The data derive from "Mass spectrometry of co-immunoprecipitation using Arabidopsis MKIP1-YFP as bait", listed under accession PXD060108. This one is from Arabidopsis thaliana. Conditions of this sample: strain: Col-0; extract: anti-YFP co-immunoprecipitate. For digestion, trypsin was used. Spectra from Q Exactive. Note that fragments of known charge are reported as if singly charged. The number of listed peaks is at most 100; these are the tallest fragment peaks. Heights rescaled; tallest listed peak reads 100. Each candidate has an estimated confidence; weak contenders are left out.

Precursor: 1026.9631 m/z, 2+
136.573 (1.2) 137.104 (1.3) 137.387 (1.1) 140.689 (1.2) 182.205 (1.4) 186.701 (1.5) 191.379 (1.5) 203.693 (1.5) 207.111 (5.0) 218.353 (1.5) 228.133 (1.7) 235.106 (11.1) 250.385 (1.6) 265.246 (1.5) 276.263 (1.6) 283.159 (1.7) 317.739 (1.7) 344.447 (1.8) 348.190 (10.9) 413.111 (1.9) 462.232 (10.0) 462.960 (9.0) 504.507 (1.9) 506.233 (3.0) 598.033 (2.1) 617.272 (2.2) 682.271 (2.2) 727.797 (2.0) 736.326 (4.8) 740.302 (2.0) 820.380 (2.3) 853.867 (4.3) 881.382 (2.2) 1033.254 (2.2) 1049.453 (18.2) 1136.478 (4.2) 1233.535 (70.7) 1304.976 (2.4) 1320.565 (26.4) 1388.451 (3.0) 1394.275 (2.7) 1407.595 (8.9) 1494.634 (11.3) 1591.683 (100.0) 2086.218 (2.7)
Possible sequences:
- SFINPSSSPSPSETENMNK 99%
Modifications: none
Formula: C85H133N23O34S
Calculated mass: 2051.9106 Da
Intensity explained: 82%
Backbone bonds with an ion: 11 of 18
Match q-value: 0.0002
Precursor neutral mass: 2051.912 Da
Identified fragments:
ion	m/z
a2	207.111
IN internal	228.133
b2	235.106
b3	348.190
b4	462.232
y4	506.233
y11^2	617.272
y6	736.326
b8	820.380
y9	1049.453
y10	1136.478
y11	1233.535
y12	1320.565
y13	1407.595
y14	1494.634
y15	1591.683